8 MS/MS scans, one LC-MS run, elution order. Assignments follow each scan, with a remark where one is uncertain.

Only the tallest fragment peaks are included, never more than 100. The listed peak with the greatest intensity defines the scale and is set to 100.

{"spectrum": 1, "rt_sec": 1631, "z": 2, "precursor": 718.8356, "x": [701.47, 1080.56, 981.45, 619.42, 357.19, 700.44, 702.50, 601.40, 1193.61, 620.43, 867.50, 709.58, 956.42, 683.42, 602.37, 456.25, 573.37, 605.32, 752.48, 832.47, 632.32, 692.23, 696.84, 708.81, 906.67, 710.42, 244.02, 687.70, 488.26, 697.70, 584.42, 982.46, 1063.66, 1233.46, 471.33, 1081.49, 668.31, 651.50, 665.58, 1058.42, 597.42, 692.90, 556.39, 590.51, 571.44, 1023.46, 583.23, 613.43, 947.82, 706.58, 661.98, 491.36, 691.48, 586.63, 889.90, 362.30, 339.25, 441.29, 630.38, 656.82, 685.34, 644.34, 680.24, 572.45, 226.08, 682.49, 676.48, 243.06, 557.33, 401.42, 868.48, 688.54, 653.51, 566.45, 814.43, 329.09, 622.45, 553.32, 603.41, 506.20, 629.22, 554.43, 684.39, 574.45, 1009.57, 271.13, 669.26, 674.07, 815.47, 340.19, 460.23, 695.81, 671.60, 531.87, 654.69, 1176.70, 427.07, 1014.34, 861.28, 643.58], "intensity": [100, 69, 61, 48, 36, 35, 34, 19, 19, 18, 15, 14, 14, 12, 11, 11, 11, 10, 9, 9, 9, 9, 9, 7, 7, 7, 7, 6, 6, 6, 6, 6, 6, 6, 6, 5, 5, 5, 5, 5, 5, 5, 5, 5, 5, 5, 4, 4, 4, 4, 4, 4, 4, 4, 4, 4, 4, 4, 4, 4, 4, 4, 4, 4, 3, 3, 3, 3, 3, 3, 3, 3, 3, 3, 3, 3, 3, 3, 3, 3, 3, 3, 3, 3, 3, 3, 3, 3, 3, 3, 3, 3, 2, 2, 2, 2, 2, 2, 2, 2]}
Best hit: unknown
Observed mass: 1435.657 Da

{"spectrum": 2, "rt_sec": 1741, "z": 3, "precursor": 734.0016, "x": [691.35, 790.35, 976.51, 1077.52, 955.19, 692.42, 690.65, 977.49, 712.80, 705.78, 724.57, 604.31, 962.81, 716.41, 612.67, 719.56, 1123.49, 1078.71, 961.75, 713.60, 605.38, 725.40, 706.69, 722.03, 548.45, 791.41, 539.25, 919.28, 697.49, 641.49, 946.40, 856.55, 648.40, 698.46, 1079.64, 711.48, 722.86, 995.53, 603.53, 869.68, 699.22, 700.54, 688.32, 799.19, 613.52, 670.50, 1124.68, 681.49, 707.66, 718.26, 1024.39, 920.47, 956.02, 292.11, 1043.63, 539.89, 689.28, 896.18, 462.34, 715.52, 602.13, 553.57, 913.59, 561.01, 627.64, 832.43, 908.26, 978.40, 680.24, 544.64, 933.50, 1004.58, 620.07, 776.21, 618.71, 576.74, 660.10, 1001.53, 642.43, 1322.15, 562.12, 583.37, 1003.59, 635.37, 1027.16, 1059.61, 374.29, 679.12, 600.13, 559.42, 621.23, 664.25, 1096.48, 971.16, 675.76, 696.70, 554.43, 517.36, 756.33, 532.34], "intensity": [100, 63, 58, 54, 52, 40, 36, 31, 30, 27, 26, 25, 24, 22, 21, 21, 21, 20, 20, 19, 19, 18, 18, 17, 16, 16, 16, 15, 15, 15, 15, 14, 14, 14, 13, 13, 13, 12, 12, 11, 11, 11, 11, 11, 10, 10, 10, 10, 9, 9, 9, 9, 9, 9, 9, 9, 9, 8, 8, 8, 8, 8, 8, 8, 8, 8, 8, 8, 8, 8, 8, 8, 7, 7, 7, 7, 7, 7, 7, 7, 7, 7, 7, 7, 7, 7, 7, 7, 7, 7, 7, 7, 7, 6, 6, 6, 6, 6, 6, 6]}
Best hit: YKPN[Deamidated]MTC[Carbamidomethyl]QVTGEVSDDNLK (prob. 90%)
Modifications: deamidation on N4 and carbamidomethylation on C7
Precursor error: +0.3 ppm
Cleavages seen: 12 of 18
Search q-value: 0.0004
Observed mass: 2198.983 Da
Order not fixed by the main ion series: Y1-K2, P3-M5, T6-Q8, L18-K19
Assigned peaks: 374.29 (y3 +NLK), 604.31 (y5 +DD), 691.35 (y6 +S), 790.35 (y7 +V), 976.51 (y9 +GE), 1077.52 (y10 +T), 539.25 (y10^2), 955.19 (y17^2), 292.11 (b2 +YK), 635.37 (b5 +PN[Deamidated]M), 1024.39 (b8 +TC[Carbamidomethyl]Q), 1123.49 (b9 +V), 641.49 (b11^2 +TG), 705.78 (b12^2 +E), 799.19 (b14^2 +VS), 856.55 (b15^2 +D), 971.16 (b17^2 +DN), 692.42 (y6 13C), 791.41 (y7 13C), 977.49 (y9 13C), 1078.71 (y10 13C), 1124.68 (b9 13C)

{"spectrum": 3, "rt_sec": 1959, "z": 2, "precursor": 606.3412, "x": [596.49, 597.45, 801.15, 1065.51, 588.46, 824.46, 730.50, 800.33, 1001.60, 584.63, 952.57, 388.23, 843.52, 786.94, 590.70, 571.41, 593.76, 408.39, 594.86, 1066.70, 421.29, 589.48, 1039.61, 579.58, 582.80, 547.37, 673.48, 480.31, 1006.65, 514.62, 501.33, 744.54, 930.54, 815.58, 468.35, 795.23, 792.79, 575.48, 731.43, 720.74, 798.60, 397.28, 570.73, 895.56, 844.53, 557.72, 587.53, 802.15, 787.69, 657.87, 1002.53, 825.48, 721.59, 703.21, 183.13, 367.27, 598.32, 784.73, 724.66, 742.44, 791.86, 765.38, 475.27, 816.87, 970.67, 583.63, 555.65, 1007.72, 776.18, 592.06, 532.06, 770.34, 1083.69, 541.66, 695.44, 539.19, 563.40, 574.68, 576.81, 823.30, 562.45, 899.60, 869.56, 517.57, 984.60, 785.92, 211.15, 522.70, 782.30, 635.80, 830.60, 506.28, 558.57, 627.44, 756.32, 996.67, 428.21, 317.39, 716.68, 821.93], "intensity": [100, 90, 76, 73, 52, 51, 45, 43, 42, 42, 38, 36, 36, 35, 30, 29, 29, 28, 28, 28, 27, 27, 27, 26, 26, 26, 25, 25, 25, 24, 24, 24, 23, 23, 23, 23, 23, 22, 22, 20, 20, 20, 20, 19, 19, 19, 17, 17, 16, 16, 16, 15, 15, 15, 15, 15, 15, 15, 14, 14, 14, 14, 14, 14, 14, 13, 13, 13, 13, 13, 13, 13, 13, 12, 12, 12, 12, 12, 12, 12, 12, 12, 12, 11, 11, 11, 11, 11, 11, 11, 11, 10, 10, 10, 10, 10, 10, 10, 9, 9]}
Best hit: [Delta:H(2)C(2)]-ALADAAREAGLK (prob. 80%)
Observed mass: 1210.668 Da
Assigned peaks: 317.39 (y3 +GLK), 388.23 (y4 +A), 673.48 (y6 +RE), 744.54 (y7 +A), 815.58 (y8 +A), 930.54 (y9 +D), 1001.60 (y10 +A), 211.15 (b2 +[Delta:H(2)C(2)]-AL), 397.28 (b4 +AD), 468.35 (b5 +A), 539.19 (b6 +A), 695.44 (b7 +R), 824.46 (b8 +E), 895.56 (b9 +A), 952.57 (b10 +G), 1065.51 (b11 +L), 183.13 (a2), 825.48 (b8 13C), 1002.53 (y10 13C), 1066.70 (b11 13C)

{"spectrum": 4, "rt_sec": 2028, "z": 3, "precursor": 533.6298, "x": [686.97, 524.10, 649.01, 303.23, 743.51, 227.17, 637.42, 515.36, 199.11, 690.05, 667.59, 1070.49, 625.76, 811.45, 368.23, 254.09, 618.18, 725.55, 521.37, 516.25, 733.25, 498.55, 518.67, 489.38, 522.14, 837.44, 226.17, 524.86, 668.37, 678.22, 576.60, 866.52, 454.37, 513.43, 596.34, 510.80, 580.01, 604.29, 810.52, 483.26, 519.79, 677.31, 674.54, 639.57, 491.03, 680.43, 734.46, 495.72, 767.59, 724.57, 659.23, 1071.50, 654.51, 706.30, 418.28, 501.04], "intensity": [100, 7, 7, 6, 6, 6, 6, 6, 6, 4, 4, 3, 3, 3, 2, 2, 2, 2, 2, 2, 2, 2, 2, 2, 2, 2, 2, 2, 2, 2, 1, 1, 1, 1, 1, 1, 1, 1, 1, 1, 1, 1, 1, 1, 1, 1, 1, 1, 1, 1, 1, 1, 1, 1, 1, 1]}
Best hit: IIVDRLGVDEAD[Carbamidomethyl]VK (prob. 50%); IIVDRLGVDEADVK[Carbamidomethyl] (prob. 10%)
The peaks do not settle the modification site.
Observed mass: 1597.868 Da
Assigned peaks (first sequence): 618.18 (y5), 733.25 (y6 +D), 637.42 (y11^2), 686.97 (y12^2 +V), 743.51 (y13^2 +I), 227.17 (b2 +II), 199.11 (a2)

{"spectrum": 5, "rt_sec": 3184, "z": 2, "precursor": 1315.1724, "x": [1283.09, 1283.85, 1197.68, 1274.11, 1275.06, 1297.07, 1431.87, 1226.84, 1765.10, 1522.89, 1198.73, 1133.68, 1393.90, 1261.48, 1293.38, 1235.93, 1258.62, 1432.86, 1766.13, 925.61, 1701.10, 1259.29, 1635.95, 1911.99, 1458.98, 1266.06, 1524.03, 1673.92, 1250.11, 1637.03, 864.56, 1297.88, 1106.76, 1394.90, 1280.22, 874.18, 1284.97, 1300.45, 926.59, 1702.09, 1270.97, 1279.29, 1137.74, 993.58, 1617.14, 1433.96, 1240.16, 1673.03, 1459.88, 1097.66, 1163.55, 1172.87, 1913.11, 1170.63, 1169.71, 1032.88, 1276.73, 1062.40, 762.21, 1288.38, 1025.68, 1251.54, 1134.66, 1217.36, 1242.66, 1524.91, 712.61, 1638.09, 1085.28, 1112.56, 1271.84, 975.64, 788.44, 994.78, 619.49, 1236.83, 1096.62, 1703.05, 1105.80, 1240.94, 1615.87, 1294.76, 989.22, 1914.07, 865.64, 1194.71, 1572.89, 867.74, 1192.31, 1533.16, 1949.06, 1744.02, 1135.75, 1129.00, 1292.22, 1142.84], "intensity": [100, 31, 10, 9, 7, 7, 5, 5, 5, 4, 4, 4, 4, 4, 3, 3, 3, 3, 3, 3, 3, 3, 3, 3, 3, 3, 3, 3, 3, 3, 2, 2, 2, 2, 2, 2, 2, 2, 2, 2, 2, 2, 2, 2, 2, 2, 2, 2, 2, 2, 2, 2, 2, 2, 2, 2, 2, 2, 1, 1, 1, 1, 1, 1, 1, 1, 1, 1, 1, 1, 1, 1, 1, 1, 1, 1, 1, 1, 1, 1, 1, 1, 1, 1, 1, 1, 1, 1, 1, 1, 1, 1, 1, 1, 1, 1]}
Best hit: VFVNM[Oxidation]FGRETPVELEFTQIDKL as its M+1 isotope (prob. 90%)
Modifications: oxidation on M5
Cleavages seen: 6 of 21
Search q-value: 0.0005
Observed mass: 2628.330 Da (M+1 peak)
Order not fixed by the main ion series: V1-T10, P11-V12, T17-L22
Assigned peaks: 864.56 (y7), 1106.76 (y9 +LE), 1235.93 (y10 +E), 1431.87 (y12 +PV), 1197.68 (b10), 1393.90 (b12 +PV), 1522.89 (b13 +E), 1635.95 (b14 +L), 1765.10 (b15 +E), 1911.99 (b16 +F), 865.64 (y7 13C), 1198.73 (b10 13C), 1236.83 (y10 13C), 1394.90 (b12 13C), 1432.86 (y12 13C), 1524.03 (b13 13C), 1637.03 (b14 13C), 1766.13 (b15 13C), 1913.11 (b16 13C)

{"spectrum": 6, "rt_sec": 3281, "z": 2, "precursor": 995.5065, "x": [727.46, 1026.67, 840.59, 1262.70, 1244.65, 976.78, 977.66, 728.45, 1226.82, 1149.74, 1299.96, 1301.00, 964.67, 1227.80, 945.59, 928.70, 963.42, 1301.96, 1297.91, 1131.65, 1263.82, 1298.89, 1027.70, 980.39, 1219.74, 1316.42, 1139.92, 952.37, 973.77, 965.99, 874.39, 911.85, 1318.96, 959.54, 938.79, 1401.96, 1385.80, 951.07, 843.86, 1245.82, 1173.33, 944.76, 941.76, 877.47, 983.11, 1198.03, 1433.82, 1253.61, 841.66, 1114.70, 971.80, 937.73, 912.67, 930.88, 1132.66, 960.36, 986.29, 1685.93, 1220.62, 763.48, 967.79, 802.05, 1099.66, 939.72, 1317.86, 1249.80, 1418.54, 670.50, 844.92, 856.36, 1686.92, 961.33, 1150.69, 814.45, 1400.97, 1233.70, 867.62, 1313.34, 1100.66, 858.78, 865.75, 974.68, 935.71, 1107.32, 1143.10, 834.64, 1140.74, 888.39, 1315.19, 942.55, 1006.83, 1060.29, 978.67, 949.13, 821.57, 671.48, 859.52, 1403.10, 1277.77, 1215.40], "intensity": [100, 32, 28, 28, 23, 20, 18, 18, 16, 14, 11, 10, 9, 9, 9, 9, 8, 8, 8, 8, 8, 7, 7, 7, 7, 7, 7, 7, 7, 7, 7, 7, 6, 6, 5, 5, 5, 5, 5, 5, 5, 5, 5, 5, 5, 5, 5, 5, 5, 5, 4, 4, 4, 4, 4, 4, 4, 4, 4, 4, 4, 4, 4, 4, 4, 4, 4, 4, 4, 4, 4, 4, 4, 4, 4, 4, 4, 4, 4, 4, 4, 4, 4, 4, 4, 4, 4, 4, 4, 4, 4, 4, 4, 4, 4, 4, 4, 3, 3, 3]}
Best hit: ISSADSMASLWIPQLGGQK as its M+1 isotope (prob. 80%)
Observed mass: 1988.998 Da (M+1 peak)
Assigned peaks: 727.46 (y7), 840.59 (y8 +I), 1026.67 (y9 +W), 1226.82 (y11 +SL), 1297.91 (y12 +A), 763.48 (b8), 963.42 (b10 +SL), 1149.74 (b11 +W), 1262.70 (b12 +I), 945.59 (b10-H2O), 1131.65 (b11-H2O), 1244.65 (b12-H2O), 728.45 (y7 13C), 841.66 (y8 13C), 1027.70 (y9 13C), 1132.66 (b11-H2O 13C), 1150.69 (b11 13C), 1227.80 (y11 13C), 1245.82 (b12-H2O 13C), 1263.82 (b12 13C), 1298.89 (y12 13C)

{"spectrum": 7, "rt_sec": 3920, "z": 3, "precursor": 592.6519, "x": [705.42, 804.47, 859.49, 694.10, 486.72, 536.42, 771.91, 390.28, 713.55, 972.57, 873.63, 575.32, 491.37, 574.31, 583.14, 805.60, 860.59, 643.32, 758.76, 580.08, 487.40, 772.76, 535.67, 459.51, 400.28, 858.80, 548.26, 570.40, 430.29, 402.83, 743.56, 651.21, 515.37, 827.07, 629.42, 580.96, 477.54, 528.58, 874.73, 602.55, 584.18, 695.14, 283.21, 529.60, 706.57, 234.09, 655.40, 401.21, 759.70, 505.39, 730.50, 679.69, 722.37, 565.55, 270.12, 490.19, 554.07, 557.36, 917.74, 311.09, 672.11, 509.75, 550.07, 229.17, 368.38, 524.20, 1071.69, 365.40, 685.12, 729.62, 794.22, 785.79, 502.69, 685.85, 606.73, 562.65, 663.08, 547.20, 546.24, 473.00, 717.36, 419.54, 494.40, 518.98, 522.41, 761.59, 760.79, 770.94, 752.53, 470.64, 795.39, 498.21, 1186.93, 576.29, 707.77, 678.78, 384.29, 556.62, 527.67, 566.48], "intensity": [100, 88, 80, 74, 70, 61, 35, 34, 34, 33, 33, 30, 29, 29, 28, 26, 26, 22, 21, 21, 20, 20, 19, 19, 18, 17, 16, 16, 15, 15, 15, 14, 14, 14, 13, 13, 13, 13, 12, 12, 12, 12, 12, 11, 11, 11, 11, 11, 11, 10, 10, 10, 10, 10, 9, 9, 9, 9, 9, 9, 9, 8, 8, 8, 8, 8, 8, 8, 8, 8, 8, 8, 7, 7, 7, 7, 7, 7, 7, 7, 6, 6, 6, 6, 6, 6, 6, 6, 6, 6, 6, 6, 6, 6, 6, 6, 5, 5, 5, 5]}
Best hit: [Delta:H(2)C(2)]-VEIFSAGEIVDVTGVSK (prob. 80%)
Observed mass: 1774.934 Da
Assigned peaks: 234.09 (y2 +SK), 390.28 (y4 +GV), 491.37 (y5 +T), 705.42 (y7 +DV), 804.47 (y8 +V), 402.83 (y8^2), 459.51 (y9^2 +I), 761.59 (y15^2), 368.38 (b3 +[Delta:H(2)C(2)]-VEI), 515.37 (b4 +F), 730.50 (b7 +SAG), 859.49 (b8 +E), 430.29 (b8^2), 972.57 (b9 +I), 486.72 (b9^2), 1071.69 (b10 +V), 536.42 (b10^2), 643.32 (b12^2 +DV), 694.10 (b13^2 +T), 722.37 (b14^2 +G), 771.91 (b15^2 +V), 752.53 (y15-H2O^2), 655.40 (b6-H2O), 713.55 (b14-H2O^2), 706.57 (y7 13C), 805.60 (y8 13C), 860.59 (b8 13C)

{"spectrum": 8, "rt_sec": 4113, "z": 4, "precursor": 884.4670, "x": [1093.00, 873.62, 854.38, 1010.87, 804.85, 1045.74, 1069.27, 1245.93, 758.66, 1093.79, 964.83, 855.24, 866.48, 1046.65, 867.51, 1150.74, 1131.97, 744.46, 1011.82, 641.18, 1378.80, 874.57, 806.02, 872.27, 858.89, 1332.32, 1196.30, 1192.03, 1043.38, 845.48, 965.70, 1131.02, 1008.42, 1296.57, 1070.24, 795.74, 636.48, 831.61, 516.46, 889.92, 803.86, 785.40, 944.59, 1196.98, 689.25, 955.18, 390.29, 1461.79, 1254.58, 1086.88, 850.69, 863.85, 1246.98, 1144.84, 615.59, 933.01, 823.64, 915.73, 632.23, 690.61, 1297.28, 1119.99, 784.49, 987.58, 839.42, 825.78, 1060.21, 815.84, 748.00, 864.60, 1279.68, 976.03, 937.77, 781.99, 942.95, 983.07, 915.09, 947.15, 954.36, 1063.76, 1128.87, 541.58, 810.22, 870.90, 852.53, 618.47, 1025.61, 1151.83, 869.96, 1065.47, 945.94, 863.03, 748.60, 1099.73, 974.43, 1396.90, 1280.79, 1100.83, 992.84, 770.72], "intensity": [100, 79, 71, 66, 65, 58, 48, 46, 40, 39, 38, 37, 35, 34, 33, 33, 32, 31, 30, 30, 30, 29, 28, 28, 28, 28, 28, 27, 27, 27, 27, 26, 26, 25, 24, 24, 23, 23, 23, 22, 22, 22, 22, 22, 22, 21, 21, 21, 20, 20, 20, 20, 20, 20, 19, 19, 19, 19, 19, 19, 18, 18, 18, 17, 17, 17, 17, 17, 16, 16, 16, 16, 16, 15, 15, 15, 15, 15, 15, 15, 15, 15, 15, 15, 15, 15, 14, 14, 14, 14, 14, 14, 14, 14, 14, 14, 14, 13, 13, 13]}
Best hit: GGAMRVPTPNVSLVDLVAELNQEVTAEEVNAALK (prob. 99%)
Modifications: none
Precursor error: -0.3 ppm
Cleavages seen: 16 of 33
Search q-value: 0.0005
Observed mass: 3533.839 Da
Order not fixed by the main ion series: G1-L13, N21-Q22, N30-K34
Assigned peaks: 516.46 (y5), 615.59 (y6 +V), 744.46 (y7 +E), 873.62 (y8 +E), 944.59 (y9 +A), 1045.74 (y10 +T), 1144.84 (y11 +V), 758.66 (y14^2 +NQE), 915.09 (y17^2 +AEL), 964.83 (y18^2 +V), 641.18 (b13^2), 690.61 (b14^2 +V), 748.00 (b15^2 +D), 804.85 (b16^2 +L), 854.38 (b17^2 +V), 889.92 (b18^2 +A), 954.36 (b19^2 +E), 1010.87 (b20^2 +L), 1131.97 (b22^2 +NQ), 1196.30 (b23^2 +E), 1245.93 (b24^2 +V), 1296.57 (b25^2 +T), 874.57 (y8 13C), 1046.65 (y10 13C)

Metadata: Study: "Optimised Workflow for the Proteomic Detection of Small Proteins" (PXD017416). Organism: Bacillus subtilis subsp. subtilis str. 168. Sample conditions: strain: 168 trp+; material: cells (intracellular proteins); extract: Lys-C digest; method: LTQ Orbitrap Elite, CID. Acquired with CID fragmentation. Fragment m/z values are accurate only to about 0.5.